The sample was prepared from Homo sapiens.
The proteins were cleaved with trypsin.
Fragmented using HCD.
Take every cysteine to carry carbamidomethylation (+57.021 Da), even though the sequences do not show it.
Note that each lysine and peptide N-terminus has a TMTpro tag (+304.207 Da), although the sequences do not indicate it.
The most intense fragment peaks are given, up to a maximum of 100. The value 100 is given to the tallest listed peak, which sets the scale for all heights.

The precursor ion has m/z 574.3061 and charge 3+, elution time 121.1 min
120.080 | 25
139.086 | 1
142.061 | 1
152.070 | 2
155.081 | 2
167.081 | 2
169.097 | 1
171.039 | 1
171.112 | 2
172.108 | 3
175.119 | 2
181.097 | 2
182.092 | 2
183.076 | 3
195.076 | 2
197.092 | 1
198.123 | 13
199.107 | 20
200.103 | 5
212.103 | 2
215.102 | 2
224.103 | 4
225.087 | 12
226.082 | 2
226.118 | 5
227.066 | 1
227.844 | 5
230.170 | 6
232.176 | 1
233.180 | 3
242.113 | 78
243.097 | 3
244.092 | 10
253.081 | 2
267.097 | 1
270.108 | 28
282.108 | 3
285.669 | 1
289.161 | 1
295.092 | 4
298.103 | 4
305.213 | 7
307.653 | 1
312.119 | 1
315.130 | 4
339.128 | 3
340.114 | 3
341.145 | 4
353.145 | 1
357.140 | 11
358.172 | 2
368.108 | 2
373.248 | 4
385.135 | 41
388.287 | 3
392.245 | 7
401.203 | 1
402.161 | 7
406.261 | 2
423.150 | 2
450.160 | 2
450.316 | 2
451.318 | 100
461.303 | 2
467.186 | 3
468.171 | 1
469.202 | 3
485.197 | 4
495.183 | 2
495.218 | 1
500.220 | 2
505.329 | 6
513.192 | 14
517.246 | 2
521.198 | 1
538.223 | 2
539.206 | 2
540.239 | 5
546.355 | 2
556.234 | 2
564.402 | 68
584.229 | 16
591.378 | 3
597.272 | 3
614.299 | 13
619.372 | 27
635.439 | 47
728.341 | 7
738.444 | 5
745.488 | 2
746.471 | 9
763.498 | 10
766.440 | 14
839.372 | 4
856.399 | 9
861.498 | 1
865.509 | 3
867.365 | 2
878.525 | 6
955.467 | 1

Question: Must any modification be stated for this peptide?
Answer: No modifications to list.

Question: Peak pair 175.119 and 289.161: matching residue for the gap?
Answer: Delta = 114.042; match: asparagine (N) (residue mass 114.043).

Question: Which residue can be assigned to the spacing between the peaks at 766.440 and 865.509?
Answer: A difference of 99.069 is observed; it matches valine (V), residue mass 99.068.

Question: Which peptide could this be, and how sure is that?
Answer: SINFVQNPNNNR
P(correct): 99%

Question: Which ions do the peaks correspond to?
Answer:
619.37	b3
120.08	immonium F
766.44	b4
614.30	y5
856.40	y7
728.34	y6
305.21	cleaved tag
392.25	b1
505.33	b2
738.44	a4
839.37	y7-NH3
865.51	b5
591.38	a3
597.27	y5-NH3
175.12	y1
517.25	y4
500.22	y4-NH3
307.65	y5^2
289.16	y2
955.47	y8